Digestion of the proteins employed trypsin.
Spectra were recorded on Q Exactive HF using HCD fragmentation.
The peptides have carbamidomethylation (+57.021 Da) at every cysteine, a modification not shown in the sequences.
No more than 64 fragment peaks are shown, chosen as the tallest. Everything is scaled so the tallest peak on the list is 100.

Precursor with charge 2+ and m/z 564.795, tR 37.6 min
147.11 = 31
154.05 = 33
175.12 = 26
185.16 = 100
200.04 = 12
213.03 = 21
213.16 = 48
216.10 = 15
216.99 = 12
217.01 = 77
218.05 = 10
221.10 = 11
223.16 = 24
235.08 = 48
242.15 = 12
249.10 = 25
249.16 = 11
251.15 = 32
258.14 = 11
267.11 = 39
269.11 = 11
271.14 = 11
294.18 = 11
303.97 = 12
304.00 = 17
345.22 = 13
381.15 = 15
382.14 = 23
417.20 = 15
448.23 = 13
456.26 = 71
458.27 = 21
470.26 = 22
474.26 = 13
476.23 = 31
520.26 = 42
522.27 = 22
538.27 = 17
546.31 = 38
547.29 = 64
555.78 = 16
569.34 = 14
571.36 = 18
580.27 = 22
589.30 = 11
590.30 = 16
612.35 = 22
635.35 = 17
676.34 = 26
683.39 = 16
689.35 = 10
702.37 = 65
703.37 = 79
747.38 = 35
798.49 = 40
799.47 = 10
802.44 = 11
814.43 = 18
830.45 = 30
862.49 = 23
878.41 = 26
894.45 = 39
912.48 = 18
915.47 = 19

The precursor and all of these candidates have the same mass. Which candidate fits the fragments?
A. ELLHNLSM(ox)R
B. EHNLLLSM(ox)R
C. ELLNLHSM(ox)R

B fits best. How many b and y ions match? 2 for A, 6 for B and 2 for C.

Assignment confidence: 99%
Marked peaks: 703.37 = b6-NH3 | 267.11 = b2 | 476.23 = b4-H2O | 175.12 = y1 | 249.10 = b2-H2O | 862.49 = y7 | 522.27 = y4 | 458.27 = y4-CH4SO | 571.36 = y5-CH4SO | 635.35 = y5 | 590.30 = b5-NH3 | 381.15 = b3